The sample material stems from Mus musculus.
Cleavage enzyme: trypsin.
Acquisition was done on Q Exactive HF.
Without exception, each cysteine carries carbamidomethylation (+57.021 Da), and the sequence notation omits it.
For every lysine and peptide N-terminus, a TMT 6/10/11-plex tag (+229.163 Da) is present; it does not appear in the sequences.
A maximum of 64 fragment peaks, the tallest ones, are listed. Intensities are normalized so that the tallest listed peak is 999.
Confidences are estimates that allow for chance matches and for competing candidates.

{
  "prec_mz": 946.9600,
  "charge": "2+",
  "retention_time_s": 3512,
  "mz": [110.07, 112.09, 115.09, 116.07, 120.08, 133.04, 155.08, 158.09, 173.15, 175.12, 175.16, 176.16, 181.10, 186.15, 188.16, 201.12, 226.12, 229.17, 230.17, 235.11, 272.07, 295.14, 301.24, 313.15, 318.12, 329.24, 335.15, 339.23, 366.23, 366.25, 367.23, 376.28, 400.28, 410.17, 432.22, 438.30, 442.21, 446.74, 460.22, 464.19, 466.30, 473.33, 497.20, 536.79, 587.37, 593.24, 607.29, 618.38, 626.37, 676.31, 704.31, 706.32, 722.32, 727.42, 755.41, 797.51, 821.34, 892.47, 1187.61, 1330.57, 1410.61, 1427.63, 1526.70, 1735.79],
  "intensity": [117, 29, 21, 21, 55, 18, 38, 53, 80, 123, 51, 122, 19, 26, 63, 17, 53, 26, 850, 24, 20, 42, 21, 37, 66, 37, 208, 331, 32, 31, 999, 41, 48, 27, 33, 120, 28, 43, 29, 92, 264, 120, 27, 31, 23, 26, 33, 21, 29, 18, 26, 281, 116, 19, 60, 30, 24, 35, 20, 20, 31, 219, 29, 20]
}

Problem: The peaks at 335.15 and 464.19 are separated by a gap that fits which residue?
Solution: That is a gap of 129.04, so it matches glutamate (E) (residue mass 129.04).

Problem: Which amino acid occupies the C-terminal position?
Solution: Arginine [R].

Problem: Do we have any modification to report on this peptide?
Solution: No, there is none to report.

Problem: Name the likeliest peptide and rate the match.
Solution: HVPGASFFDIEECR (good, 90%)

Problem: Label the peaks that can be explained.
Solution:
y1: 175.12
y2: 335.15
y3: 464.19
y4: 593.24
y5: 706.32
y6: 821.34
y11: 1330.57
y12: 1427.63
y13: 1526.70
b1: 367.23
b2: 466.30
b9: 1187.61
y1-NH3: 158.09
y2-NH3: 318.12
y12-NH3: 1410.61
a1: 339.23
a2: 438.30
PG internal: 155.08
PGA internal: 226.12
SF internal: 235.11
PGAS internal: 313.15
FFD internal: 410.17
PGASF internal: 460.22
SFFD internal: 497.20
PGASFF internal: 607.29
H immonium: 110.07
R-NH3 immonium: 112.09
F immonium: 120.08
C(cam) immonium: 133.04
whole tag: 230.17